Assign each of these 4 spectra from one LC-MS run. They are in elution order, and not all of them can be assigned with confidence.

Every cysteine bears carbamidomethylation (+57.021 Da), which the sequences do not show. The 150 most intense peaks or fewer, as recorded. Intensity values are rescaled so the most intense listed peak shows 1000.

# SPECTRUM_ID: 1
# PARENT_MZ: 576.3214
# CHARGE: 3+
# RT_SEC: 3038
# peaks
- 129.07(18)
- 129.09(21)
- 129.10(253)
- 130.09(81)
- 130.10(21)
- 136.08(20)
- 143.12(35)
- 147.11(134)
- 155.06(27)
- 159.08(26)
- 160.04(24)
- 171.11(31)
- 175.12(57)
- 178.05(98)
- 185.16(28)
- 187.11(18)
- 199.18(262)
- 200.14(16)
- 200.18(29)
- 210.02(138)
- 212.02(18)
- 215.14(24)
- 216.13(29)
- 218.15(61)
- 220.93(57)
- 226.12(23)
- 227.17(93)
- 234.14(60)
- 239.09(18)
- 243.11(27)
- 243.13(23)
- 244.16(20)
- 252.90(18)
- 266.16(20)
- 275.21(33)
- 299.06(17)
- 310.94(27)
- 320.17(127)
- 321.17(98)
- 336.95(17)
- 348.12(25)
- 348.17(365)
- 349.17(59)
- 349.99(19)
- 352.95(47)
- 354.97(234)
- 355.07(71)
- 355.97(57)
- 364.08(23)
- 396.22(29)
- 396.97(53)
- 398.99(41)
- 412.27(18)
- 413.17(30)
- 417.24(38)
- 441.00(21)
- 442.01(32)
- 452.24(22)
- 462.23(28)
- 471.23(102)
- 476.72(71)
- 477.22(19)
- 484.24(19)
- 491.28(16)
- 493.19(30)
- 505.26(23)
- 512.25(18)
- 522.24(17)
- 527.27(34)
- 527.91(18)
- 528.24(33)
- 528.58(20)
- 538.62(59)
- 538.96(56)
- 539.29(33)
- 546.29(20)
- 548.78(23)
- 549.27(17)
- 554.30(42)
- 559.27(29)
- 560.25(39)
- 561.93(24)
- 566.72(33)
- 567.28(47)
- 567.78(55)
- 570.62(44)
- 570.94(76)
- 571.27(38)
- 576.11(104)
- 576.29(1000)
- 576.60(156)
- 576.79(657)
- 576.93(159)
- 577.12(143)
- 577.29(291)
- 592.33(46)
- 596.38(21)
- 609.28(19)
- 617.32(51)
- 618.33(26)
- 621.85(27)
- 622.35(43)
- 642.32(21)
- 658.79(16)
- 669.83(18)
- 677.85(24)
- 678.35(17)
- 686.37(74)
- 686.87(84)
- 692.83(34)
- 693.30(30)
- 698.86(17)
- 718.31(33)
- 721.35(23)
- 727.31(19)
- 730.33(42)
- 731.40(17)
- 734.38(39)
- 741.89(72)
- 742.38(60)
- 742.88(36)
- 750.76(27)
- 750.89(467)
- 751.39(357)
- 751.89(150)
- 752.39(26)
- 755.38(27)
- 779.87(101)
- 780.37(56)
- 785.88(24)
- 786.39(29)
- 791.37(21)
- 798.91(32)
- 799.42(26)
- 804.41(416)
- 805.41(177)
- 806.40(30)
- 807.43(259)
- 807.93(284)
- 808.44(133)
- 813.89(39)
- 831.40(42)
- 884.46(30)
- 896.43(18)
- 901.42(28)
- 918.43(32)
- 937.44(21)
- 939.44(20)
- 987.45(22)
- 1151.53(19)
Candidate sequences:
  ILEENNRKIAEAQAK: 99%
Molecular formula: C73H127N23O25
Matched peaks: y13^2+ (750.89), y13^2+ 13C (751.39), y14^2+ 13C (807.93), a2 (199.18), y14^2+ (807.43), y1-18 (129.10), y13^2+ 13C2 (751.89), y1 (147.11), y14^2+ 13C2 (808.44), b2 (227.17), y12^2+ 13C (686.87), y1-17 (130.09), y12^2+ (686.37), y13-18^2+ (741.89), y2 (218.15), y13-17^2+ (742.38), y14^3+ (538.62), y14^3+ 13C (538.96), y6 (617.32), y4 (417.24), y13-17^2+ 13C (742.88), y14^3+ 13C2 (539.29), y14-17^2+ (798.91), a2 13C (200.18), y11^2+ (621.85), y13^2+ 13C3 (752.39), y6 13C (618.33), y12-17^2+ (677.85), y1-18 13C (130.10), y5 (546.29), y2-18 (200.14)

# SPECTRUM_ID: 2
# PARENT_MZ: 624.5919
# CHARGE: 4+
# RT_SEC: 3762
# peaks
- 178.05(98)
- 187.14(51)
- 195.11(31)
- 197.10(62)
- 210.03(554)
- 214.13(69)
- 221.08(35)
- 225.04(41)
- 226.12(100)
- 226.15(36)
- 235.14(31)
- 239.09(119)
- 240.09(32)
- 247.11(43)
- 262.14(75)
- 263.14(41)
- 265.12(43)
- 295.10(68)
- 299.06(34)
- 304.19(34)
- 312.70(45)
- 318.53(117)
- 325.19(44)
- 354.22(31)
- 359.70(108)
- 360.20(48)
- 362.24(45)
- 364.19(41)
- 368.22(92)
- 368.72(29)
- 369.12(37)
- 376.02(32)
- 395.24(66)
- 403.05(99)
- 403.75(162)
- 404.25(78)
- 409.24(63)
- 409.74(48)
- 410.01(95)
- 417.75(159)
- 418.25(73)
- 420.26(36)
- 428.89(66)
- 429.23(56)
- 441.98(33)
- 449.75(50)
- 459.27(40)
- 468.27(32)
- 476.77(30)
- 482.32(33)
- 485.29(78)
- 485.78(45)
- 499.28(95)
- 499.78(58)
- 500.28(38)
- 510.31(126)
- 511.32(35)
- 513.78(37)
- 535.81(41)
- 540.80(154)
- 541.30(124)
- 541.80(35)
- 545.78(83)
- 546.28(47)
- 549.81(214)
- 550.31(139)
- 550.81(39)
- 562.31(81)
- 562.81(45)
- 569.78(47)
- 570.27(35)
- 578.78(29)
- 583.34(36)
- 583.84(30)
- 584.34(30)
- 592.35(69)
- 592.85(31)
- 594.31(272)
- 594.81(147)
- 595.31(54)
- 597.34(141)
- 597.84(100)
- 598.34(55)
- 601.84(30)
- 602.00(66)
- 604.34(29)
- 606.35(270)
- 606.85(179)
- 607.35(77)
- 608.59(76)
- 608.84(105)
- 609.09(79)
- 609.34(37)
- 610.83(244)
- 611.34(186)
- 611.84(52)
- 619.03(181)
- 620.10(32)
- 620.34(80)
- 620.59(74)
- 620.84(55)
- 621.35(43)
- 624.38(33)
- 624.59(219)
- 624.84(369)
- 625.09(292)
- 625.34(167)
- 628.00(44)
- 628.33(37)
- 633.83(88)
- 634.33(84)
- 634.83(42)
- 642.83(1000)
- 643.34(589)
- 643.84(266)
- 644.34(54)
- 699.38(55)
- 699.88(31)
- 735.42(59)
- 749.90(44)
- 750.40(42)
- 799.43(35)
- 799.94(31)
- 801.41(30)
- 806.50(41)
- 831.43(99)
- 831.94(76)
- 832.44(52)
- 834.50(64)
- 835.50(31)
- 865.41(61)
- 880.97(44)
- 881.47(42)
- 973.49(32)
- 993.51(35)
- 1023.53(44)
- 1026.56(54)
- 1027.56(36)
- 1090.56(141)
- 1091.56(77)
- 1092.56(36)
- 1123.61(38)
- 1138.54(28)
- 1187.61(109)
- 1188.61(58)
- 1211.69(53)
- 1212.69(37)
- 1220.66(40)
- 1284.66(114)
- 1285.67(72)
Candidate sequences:
  GRPKAPQVYTIPPPKEQM[Oxidation]AKDK: 99%
Molecular formula: C111H183N31O32S
Matched peaks: y11^2+ (642.83), y11^2+ 13C (643.34), precursor^4+ 13C (624.84), precursor^4+ 13C2 (625.09), y10^2+ (594.31), b11^2+ (606.35), y11^2+ 13C2 (643.84), y11-64^2+ (610.83), precursor^4+ (624.59), b10^2+ (549.81), y11-64^2+ 13C (611.34), b11^2+ 13C (606.85), b8^2+ (417.75), b10-18^2+ (540.80), y10^2+ 13C (594.81), b11-18^2+ (597.34), y9 (1090.56), b10^2+ 13C (550.31), b5 (510.31), b10-18^2+ 13C (541.30), y11 (1284.66), y10 (1187.61), b7-17^2+ (359.70), precursor-64^4+ 13C (608.84), b11-18^2+ 13C (597.84), int PQ (226.12), y14^2+ (831.43), b9^2+ (499.28), b7^2+ (368.22), y11-18^2+ (633.83), y11-18^2+ 13C (634.33), y9^2+ (545.78), y10-64^2+ (562.31), precursor-17^4+ (620.34), precursor-64^4+ 13C2 (609.09), b11^2+ 13C2 (607.35), y9 13C (1091.56), precursor-64^4+ (608.59), y14^2+ 13C (831.94), y2 (262.14), precursor-17^4+ 13C (620.59), b8^2+ 13C (418.25), y11 13C (1285.67), b2 (214.13), y11^3+ (428.89), b8 (834.50), b8-17^2+ (409.24), b2-17 (197.10), y7 (865.41), b7 (735.42), b9^2+ 13C (499.78), y10 13C (1188.61), y11^3+ 13C (429.23), precursor-17^4+ 13C2 (620.84), b11-18^2+ 13C2 (598.34), y12^2+ (699.38), y11^2+ 13C3 (644.34), y10^2+ 13C2 (595.31), y9-64 (1026.56), b11 (1211.69), y14^2+ 13C2 (832.44), y11-64^2+ 13C2 (611.84), b8-17^2+ 13C (409.74), y9^2+ 13C (546.28), y10-64^2+ 13C (562.81), y13^2+ (749.90), int PQV (325.19), y15^2+ (880.97), int YT (265.12), int YT-18 (247.11), y15^2+ 13C (881.47), y13^2+ 13C (750.40), y11-18^2+ 13C2 (634.83), int VY (263.14), a8 (806.50), y9^3+ (364.19), y11-64 (1220.66), b10^2+ 13C2 (550.81), y10-64 (1123.61), b11 13C (1212.69), y9-64^2+ (513.78), precursor-64^4+ 13C3 (609.34), int PPPK (420.26), int PK (226.15), y9-64 13C (1027.56), y9 13C2 (1092.56), y14-64^2+ (799.43), b5 13C (511.32), y8 (993.51), b10-18^2+ 13C2 (541.80), b6^2+ (304.19), a5 (482.32), int PP (195.11), y12^2+ 13C (699.88), int VY-28 (235.14), b8 13C (835.50), y14-64^2+ 13C (799.94), y7-64 (801.41), b7^2+ 13C (368.72)

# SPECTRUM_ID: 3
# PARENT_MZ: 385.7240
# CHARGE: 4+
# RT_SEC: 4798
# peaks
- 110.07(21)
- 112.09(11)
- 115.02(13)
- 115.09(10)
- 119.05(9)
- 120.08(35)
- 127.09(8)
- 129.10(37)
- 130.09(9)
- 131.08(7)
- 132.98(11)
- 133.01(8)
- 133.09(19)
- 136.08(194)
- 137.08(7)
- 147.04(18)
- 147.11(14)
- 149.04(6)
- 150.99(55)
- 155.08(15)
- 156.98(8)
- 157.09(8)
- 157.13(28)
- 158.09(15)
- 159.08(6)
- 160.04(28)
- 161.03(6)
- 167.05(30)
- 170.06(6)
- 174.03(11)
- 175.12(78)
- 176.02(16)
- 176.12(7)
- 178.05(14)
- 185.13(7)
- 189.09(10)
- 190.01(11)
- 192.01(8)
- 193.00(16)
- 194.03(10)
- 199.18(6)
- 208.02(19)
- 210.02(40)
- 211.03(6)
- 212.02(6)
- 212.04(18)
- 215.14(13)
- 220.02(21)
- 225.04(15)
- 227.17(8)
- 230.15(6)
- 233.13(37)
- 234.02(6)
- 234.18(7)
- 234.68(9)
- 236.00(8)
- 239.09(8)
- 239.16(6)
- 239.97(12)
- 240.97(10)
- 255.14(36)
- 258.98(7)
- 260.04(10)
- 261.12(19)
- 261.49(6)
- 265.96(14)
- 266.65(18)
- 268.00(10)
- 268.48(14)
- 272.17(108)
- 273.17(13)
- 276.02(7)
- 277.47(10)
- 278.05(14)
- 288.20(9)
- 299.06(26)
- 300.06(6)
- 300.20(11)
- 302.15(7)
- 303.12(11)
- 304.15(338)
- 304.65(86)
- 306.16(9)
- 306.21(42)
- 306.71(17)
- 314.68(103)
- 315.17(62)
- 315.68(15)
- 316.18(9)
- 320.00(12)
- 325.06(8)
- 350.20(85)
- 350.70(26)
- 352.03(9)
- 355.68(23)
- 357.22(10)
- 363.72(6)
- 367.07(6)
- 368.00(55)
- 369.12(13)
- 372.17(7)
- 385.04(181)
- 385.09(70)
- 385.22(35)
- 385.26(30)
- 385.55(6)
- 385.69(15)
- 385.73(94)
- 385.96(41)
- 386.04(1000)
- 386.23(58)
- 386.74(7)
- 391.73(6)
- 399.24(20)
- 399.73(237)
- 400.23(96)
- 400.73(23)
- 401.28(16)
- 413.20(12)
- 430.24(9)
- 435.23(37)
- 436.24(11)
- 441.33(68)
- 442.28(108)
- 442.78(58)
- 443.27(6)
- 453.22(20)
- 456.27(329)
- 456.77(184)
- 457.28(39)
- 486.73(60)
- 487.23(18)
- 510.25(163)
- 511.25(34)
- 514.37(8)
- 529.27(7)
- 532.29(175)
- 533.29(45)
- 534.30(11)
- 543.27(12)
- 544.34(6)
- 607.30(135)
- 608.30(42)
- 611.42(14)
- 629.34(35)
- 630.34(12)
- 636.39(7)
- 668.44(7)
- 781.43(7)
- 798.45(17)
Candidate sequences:
  ELLITDLLPDNRK: 80%
Matched peaks: y4 (532.29), y5^2+ (315.17), y4 13C (533.29), y1-18 (129.10), y5 (629.34), y4^2+ (266.65), b7 (798.45), y5^2+ 13C (315.68), y1 (147.11), a2 (215.14), y5 13C (630.34), immonium R-17 (112.09), y4 13C2 (534.30), y1-17 (130.09), y5^2+ 13C2 (316.18)

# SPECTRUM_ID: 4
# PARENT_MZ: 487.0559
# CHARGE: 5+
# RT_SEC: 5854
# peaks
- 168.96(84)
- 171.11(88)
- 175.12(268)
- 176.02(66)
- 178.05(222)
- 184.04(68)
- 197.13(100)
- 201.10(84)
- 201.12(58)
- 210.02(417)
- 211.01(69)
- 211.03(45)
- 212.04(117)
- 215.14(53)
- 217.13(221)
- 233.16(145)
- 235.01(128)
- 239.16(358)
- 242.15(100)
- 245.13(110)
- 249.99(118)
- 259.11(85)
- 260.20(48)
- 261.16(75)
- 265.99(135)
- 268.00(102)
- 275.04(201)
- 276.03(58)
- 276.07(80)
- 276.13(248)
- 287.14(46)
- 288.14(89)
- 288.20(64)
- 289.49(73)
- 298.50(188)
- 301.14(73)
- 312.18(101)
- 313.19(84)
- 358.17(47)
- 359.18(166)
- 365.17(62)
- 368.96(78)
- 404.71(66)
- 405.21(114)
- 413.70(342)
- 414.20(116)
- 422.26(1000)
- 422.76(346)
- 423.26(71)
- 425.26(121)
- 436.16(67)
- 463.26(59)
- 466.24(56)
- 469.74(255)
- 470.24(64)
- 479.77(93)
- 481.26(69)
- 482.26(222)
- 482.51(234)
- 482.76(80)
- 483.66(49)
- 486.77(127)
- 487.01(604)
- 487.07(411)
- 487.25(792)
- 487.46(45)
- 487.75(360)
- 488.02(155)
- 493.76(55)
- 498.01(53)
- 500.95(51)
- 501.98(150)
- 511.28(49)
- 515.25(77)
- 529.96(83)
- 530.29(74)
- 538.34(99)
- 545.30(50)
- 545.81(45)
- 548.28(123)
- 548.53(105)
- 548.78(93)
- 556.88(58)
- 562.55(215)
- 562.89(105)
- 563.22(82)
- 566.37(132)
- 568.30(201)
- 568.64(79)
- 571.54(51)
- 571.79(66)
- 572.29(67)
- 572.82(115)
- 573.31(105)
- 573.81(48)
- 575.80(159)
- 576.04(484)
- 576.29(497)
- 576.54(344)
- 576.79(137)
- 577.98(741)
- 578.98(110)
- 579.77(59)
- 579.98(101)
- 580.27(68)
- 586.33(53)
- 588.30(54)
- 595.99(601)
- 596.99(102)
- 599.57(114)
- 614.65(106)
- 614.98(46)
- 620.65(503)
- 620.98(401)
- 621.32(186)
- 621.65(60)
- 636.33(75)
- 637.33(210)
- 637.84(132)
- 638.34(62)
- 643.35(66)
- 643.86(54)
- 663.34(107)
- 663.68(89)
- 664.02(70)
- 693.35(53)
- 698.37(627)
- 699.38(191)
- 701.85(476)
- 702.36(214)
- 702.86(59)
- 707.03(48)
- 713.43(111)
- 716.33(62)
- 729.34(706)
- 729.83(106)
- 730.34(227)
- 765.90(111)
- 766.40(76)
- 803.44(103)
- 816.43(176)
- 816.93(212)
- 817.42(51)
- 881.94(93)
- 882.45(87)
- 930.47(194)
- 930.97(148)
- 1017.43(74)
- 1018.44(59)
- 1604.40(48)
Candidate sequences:
  IQAMKPMTKEEWDARQSIIR: 99%
Molecular formula: C105H175N31O31S2
Matched peaks: y7^2+ (422.26), y15^3+ (620.65), y11^2+ (701.85), y15^3+ 13C (620.98), y7^2+ 13C (422.76), y1 (175.12), y11^2+ 13C (702.36), y13^2+ 13C (816.93), y10^2+ (637.33), y15^2+ (930.47), y15^3+ 13C2 (621.32), y13^2+ (816.43), y15^2+ 13C (930.97), y10^2+ 13C (637.84), y9^2+ (572.82), y12^2+ (765.90), y16^3+ (663.34), y9^2+ 13C (573.31), b2 (242.15), y8^2+ (479.77), y14^2+ (881.94), y16^3+ 13C (663.68), y14^2+ 13C (882.45), b3 (313.19), y12^2+ 13C (766.40), y7^2+ 13C2 (423.26), y16^3+ 13C2 (664.02), y2 (288.20), y10^2+ 13C2 (638.34), int PMTKEE (716.33), y15^3+ 13C3 (621.65), y11^2+ 13C2 (702.86), y14^3+ (588.30), y11-17^2+ (693.35), precursor-17^5+ (483.66), y17^3+ (707.03), y9^2+ 13C2 (573.81)

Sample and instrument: The study's record names Homo sapiens and Mus musculus. Protein cleavage by trypsin. For these measurements the instrument was Q Exactive.